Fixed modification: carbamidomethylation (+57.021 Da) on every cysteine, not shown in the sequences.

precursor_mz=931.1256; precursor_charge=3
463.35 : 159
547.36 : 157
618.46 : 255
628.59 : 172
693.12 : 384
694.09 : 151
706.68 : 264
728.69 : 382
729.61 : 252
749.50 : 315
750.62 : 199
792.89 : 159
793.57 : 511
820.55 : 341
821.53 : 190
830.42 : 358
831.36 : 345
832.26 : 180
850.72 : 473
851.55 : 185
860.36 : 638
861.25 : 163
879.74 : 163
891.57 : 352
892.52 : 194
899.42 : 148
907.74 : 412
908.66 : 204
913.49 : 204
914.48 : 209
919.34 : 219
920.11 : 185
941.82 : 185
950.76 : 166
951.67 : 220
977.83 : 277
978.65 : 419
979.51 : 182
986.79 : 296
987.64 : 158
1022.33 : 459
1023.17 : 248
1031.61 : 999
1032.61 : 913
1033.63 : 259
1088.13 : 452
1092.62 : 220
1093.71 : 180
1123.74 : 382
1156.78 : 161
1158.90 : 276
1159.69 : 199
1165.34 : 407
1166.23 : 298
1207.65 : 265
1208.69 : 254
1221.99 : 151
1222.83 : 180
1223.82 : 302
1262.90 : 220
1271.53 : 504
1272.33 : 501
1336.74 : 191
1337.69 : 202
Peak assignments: 463.35 (b(4)); 547.36 (y(5)); 618.46 (y(6)); 693.12 (b(13) 2+); 728.69 (b(14) 2+); 749.50 (y(7)); 750.62 (y(7) iso1); 792.89 (b(15) 2+); 820.55 (y(8)); 821.53 (y(8) iso1); 850.72 (b(16) 2+); 891.57 (y(9)); 892.52 (y(9) iso1); 907.74 (b(17) 2+); 978.65 (y(10)); 979.51 (y(10) iso1); 986.79 (b(19) 2+); 1022.33 (b(20) 2+); 1092.62 (y(11)); 1093.71 (y(11) iso1); 1158.90 (b(23) 2+); 1165.34 (y(23) 2+); 1207.65 (y(12)); 1208.69 (y(12) iso1); 1221.99 (y(24) 2+); 1271.53 (y(25) 2+); 1336.74 (y(13))
Peptide call: HLVIPHLGASTEEAEDNSAAMAAETVK
How sure: confident
Mods: none
Molecular formula: C118H191N33O43S
Theoretical neutral mass: 2790.3494 Da
Intensity explained: 42%
Backbone bonds with an ion: 14 of 26
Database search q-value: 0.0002
Source protein: Phosphoglycerate dehydrogenase (CHLRE_07g344400v5, A0A2K3DKV5)
Position in protein: 361-387
Protein's organism: Chlamydomonas reinhardtii
Neutral mass: 2790.355 Da

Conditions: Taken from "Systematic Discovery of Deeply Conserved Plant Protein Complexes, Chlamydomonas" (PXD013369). Species sampled: Chlamydomonas reinhardtii. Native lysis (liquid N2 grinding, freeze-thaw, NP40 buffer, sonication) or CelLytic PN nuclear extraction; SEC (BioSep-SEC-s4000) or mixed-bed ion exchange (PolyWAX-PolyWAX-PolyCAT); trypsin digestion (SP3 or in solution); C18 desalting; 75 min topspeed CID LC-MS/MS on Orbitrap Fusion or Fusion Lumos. Sample conditions: run type: fraction series; strain: UTEX 2337 (cell wall-less); material: whole cells; extract: nuclear extract (CelLytic PN kit); method: size exclusion fractionation (BioSep-SEC-s4000), Orbitrap Fusion; fraction: 27. Digest: trypsin. The fragment scans are low resolution (about ±0.5 m/z).